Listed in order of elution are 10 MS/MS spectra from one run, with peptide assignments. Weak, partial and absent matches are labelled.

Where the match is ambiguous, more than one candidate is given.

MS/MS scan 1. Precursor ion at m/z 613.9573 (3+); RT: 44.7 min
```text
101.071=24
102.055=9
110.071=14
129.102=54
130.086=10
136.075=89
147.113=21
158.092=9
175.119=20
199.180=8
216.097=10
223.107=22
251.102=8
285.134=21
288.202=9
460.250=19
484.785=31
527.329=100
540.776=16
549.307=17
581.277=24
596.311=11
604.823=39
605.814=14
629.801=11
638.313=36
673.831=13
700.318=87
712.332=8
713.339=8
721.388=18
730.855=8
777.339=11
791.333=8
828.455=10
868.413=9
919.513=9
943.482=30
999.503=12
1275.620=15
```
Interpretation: unassigned
Neutral mass: 1838.850 Da

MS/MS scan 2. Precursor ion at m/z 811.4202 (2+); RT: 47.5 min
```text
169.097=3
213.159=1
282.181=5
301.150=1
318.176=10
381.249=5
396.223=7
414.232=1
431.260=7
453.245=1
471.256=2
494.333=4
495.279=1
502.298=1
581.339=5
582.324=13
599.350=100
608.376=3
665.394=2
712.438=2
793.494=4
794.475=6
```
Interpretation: unknown
Neutral mass: 1620.826 Da

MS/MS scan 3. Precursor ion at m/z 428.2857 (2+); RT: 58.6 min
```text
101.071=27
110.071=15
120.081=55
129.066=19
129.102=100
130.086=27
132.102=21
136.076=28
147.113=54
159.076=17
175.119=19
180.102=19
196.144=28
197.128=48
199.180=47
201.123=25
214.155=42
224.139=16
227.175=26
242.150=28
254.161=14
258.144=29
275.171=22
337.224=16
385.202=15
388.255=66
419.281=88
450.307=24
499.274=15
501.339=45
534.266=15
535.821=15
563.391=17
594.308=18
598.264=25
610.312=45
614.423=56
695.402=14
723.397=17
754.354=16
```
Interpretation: QILILQK
Match probability: 30%
Other candidates: QLLLIQK [30%]; QLLIIQK [30%]
These differ only by I and L, which have the same mass.
Neutral mass: 854.557 Da
Ions assigned for the first candidate:
```text
101.071=27 a1
110.071=15 ?
120.081=55 ?
129.066=19 ?
129.102=100 y1-H2O
130.086=27 y1-NH3
132.102=21 ?
136.076=28 ?
147.113=54 y1
159.076=17 ?
175.119=19 ?
180.102=19 ?
196.144=28 ?
197.128=48 ?
199.180=47 int IL-CO
201.123=25 ?
214.155=42 a2
224.139=16 b2-H2O
227.175=26 int IL
242.150=28 b2
254.161=14 ?
258.144=29 y2-NH3
275.171=22 y2
337.224=16 b3-H2O
385.202=15 ?
388.255=66 y3
419.281=88 parent-H2O^2
450.307=24 b4-H2O
499.274=15 ?
501.339=45 y4
534.266=15 ?
535.821=15 ?
563.391=17 b5-H2O
594.308=18 ?
598.264=25 ?
610.312=45 ?
614.423=56 y5
695.402=14 ?
723.397=17 ?
754.354=16 ?
```

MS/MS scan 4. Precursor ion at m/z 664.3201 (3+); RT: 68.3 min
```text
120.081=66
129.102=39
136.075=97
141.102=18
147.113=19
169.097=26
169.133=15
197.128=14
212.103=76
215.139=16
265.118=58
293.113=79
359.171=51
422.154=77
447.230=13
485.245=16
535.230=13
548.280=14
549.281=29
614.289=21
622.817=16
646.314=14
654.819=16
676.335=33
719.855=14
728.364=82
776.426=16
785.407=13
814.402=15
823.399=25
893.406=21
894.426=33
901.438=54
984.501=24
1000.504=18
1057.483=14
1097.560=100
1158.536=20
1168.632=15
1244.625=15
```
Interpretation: no peptide assigned
Neutral mass: 1989.938 Da

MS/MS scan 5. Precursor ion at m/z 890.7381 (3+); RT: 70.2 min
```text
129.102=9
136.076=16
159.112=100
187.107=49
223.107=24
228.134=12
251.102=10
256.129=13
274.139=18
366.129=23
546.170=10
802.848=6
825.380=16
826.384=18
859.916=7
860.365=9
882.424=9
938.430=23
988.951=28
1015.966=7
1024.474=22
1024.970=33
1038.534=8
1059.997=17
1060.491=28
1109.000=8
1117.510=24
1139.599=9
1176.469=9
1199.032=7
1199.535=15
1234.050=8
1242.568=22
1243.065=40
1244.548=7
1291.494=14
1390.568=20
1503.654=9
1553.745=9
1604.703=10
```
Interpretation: unassigned
Neutral mass: 2669.192 Da

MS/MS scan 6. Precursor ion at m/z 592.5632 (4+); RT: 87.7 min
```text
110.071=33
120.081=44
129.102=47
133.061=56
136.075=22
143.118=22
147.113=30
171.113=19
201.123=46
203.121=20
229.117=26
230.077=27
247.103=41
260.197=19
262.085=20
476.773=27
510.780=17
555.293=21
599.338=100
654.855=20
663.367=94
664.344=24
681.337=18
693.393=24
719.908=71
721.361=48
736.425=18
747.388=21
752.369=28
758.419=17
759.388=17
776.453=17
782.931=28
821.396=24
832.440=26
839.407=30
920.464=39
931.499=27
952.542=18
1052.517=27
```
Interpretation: no confident match
Neutral mass: 2366.224 Da

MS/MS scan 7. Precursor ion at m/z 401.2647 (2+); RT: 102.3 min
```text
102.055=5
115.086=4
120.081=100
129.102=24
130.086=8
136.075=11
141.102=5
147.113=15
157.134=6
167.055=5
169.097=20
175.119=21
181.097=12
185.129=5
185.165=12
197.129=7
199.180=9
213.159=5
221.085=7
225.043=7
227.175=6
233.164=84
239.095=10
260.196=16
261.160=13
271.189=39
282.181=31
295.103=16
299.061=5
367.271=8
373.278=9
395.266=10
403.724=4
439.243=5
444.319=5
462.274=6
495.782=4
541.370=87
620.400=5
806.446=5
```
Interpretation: FLPAILK
Match probability: 85%
Other candidates: none of these [15%]
Modified residues: none | Neutral mass: 800.515 Da
Ions assigned:
```text
102.055=5 ?
115.086=4 ?
120.081=100 imm. F
129.102=24 y1-H2O
130.086=8 y1-NH3
136.075=11 ?
141.102=5 int PA-CO
147.113=15 y1
157.134=6 int AI-CO
167.055=5 ?
169.097=20 int PA
175.119=21 ?
181.097=12 ?
185.129=5 int AI
185.165=12 ?
197.129=7 ?
199.180=9 int IL-CO
213.159=5 ?
221.085=7 ?
225.043=7 ?
227.175=6 int IL
233.164=84 a2
239.095=10 ?
260.196=16 y2
261.160=13 b2
271.189=39 y5^2
282.181=31 int LPA
295.103=16 ?
299.061=5 ?
367.271=8 ?
373.278=9 y3
395.266=10 int LPAI
403.724=4 ?
439.243=5 ?
444.319=5 y4
462.274=6 ?
495.782=4 ?
541.370=87 y5
620.400=5 ?
806.446=5 ?
```

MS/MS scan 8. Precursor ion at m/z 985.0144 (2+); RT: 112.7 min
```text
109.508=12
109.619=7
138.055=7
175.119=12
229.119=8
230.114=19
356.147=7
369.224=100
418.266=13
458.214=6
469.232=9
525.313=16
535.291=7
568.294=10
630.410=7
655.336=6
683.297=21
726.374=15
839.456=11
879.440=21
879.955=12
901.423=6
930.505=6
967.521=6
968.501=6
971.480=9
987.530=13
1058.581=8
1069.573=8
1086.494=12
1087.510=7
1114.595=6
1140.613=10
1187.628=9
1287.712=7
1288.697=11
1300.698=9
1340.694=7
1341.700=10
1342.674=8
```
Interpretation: none found
Neutral mass: 1968.014 Da

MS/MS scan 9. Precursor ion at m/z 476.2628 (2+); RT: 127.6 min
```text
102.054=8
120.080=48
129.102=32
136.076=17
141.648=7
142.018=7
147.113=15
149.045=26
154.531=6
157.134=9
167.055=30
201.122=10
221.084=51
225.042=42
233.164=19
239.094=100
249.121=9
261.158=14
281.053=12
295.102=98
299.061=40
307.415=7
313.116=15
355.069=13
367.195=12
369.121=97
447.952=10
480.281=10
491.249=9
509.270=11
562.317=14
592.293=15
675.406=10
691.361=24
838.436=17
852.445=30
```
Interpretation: none found
Neutral mass: 950.511 Da

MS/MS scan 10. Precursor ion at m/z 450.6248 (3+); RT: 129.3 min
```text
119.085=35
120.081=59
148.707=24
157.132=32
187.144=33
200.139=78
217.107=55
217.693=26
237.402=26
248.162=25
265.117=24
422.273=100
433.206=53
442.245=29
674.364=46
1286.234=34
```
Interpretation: no peptide assigned
Neutral mass: 1348.853 Da

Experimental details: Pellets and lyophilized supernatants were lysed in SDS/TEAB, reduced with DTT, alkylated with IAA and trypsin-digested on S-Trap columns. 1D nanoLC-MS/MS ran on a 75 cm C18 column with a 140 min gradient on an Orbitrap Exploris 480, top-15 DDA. Digestion enzyme: trypsin. Fragmentation was carried out by HCD, with Orbitrap Exploris 480 as the instrument.